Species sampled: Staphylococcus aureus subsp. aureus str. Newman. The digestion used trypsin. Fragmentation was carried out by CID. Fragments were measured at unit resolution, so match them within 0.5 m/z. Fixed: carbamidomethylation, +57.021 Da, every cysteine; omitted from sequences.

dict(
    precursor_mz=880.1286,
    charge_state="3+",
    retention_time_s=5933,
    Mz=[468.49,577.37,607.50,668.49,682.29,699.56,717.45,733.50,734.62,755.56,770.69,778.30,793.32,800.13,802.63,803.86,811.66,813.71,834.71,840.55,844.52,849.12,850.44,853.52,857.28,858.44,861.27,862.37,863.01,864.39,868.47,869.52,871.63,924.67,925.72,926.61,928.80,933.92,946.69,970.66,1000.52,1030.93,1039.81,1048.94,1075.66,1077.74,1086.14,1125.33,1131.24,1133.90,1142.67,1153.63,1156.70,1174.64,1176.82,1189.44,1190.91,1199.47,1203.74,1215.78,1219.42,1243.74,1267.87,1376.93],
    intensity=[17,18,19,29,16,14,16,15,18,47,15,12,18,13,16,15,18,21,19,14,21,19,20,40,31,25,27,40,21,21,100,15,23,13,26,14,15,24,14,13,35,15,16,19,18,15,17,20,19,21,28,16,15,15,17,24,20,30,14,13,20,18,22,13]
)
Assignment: K(+8)PTQNYIFNEQNNNGLSSLIIGR(+10)
Match confidence: 99%
Modifications: a heavy SILAC label on K1 and a heavy SILAC label on R23; Calculated monoisotopic mass: 2637.3630 Da; Share of listed intensity explained: 38%; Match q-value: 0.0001; Protein: non-specific protein-tyrosine kinase (capB, A0A0H3K5M2); Position in protein: 85-107; Observed mass: 2637.364 Da; Stretches of unproven order: K1-I7, N9-E10, S18-L19, G22-R23
Fragment annotation: 468.49 y4+, 577.37 b5+ or y11++, 668.49 y6+, 755.56 y7+, 853.52 b7+, 857.28 b14++, 868.47 y8+, 869.52 y8+ 13C, 925.72 y9+, 926.61 y9+ 13C, 1000.52 b8+, 1039.81 y10+, 1086.14 b19++, 1142.67 b20++, 1153.63 y11+, 1199.47 b21++, 1243.74 b10+, 1267.87 y12+